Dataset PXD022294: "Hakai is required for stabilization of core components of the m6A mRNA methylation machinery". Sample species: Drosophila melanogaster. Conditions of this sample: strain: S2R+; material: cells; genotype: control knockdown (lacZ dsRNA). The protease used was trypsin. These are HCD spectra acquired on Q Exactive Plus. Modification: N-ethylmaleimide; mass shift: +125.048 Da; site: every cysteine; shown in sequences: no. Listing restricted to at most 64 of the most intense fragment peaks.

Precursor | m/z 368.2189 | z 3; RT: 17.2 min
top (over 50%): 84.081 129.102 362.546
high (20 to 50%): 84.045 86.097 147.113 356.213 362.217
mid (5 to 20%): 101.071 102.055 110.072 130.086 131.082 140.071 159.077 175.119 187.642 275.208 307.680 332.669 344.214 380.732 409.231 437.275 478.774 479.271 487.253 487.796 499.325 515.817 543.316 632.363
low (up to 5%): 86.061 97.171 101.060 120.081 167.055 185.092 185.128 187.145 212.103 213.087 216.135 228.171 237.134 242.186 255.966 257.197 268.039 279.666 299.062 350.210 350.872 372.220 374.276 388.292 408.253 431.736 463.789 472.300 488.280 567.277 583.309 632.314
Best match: QTLKEEVKK
Posterior probability: 0.99
Modifications: none | Molecular formula: C48H87N13O16 | Mass error: -4.1 ppm | Intensity explained: 69% | Bond coverage: 7 of 8 | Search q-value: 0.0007 | Neutral mass: 1101.635 Da
Annotated peaks: 129.102 y1-H2O, 362.546 precursor-NH3(3+), 84.081 imm(K-NH3), 362.217 precursor-H2O(3+), 86.097 imm(L/I), 147.113 y1, 84.045 imm(E-H2O), 130.086 y1-NH3, 101.071 a1, 102.055 imm(E), 275.208 y2, 437.275 y7(2+), 187.642 y3(2+), 380.732 y6(2+), 307.680 y5-H2O(2+), 487.796 y8(2+), 632.363 y5, 478.774 b8(2+), 242.186 int(LK), 212.103 b2-H2O, 374.276 y3, 583.309 b5-NH3, 228.171 int(VK), 257.197 y2-H2O, 372.220 y6-NH3(2+), 213.087 b2-NH3